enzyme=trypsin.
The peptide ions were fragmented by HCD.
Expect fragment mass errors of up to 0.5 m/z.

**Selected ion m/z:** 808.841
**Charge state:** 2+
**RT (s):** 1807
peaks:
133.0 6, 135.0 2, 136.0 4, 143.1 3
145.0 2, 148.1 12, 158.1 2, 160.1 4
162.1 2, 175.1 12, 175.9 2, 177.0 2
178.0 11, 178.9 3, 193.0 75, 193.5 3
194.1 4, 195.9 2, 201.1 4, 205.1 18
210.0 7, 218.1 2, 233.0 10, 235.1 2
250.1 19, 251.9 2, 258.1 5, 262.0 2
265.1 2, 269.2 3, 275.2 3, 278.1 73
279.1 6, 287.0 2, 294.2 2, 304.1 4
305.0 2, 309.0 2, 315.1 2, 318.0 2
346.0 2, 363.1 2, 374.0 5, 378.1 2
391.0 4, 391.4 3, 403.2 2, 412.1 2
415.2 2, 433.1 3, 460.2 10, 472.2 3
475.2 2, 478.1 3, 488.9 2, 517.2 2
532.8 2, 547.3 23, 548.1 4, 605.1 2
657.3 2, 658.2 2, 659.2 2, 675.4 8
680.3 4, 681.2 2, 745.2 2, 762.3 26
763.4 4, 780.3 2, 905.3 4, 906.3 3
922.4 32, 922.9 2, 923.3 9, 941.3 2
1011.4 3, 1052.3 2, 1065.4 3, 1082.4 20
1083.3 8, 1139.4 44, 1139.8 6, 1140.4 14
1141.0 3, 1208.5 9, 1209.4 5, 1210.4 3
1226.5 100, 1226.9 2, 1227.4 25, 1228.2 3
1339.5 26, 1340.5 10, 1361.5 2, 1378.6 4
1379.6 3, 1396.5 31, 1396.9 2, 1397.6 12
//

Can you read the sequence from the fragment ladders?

Precursor: m/z 808.841; charge: 2+; neutral mass: 1615.667 Da.

y ions in order from the C-terminus, measured from water plus a proton (19.018):
y1 175.1: +156.1 = R
y2 304.1: +129.0 = E
y3 403.2: +99.1 = V
y5 547.3: +144.1 = a mass that would fit G + S
y6 675.4: +128.1 = K/Q
y7 762.3: +86.9 = S
y8 922.4: +160.1 = C(+57.02)
y9 1082.4: +160.0 = C(+57.02)
y10 1139.4: +57.0 = G
y11 1226.5: +87.1 = S
y12 1339.5: +113.0 = L/I
y13 1396.5: +57.0 = G
Going from the last y ion to the whole peptide (MH+): 220.2 = Y with the terminal +57.02

Take a proton (1.007) as the start and read the b series from the N-terminus:
b2 278.1: +277.1 = a mass that would fit N + Y
b3 391.0: +112.9 = L/I
b4 478.1: +87.1 = S

Partial sequence: (cam)-YGLSGC(cam)C(cam)S(K/Q)<gap 144.1>VER. L stands for leucine or isoleucine, which have the same mass.

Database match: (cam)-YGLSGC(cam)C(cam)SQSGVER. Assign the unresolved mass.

The gap of 144.1 is SG, calculated 144.053.
Calculated mass 1615.672 Da; observed 1615.667 Da.

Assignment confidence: 0.85
Labelled peaks: Imm-Y (136.0), y1 (175.1), a1 (193.0), a2 (250.1), b2 (278.1), y2 (304.1), b3 (391.0), y3 (403.2), y4 or b4-18 (460.2), b4 (478.1), b5-18 (517.2), y5 (547.3), y6-17 (658.2), y6 (675.4), y7-17 (745.2), y7 (762.3), y7 13C (763.4), y8-17 (905.3), y8 (922.4), b9-18 (1052.3), y9-17 (1065.4), y9 (1082.4), y9 13C (1083.3), y10 (1139.4), y11-18 (1208.5), y11 (1226.5), y12 (1339.5), y12 13C (1340.5), y13-18 (1378.6), y13 (1396.5)